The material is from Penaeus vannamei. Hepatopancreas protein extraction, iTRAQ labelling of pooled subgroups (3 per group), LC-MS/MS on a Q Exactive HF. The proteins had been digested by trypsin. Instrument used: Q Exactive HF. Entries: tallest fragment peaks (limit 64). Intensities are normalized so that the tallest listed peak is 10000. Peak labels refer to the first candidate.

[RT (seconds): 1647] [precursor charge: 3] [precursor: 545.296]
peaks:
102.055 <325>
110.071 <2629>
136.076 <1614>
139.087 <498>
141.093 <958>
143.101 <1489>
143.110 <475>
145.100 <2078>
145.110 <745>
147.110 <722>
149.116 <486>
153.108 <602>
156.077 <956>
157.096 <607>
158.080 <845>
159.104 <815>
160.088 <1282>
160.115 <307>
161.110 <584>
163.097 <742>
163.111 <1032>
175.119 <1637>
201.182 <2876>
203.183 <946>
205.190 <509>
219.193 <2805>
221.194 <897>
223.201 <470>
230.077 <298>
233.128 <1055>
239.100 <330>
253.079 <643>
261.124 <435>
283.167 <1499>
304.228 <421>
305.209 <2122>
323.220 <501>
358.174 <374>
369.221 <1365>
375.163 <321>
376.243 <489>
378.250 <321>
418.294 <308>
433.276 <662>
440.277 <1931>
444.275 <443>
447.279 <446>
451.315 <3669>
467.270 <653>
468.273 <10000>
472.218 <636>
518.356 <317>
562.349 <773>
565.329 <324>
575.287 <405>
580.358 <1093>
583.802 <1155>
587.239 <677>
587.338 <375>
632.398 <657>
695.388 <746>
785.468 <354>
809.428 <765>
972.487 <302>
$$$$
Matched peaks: 102.055 (immonium E), 136.076 (immonium Y), 305.209 (cleaved tag), 358.174 (internal PPY), 375.163 (internal PYN), 440.277 (a1), 451.315 (y1), 468.273 (b1), 472.218 (internal PPYN), 562.349 (y2-H2O), 565.329 (b2), 575.287 (y7-NH3++), 580.358 (y2), 583.802 (y7++), 587.239 (internal PPYND), 695.388 (y3), 809.428 (y4), 972.487 (y5)
Candidate: [iTRAQ8plex]-YPPYNDEK[iTRAQ8plex] (prob. 99%)
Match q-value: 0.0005 | Source protein: Putative fatty aldehyde dehydrogenase-like (C7M84_006537, A0A423TET4) | Protein positions: 366-373 | Species: Penaeus vannamei | Neutral mass: 1632.866 Da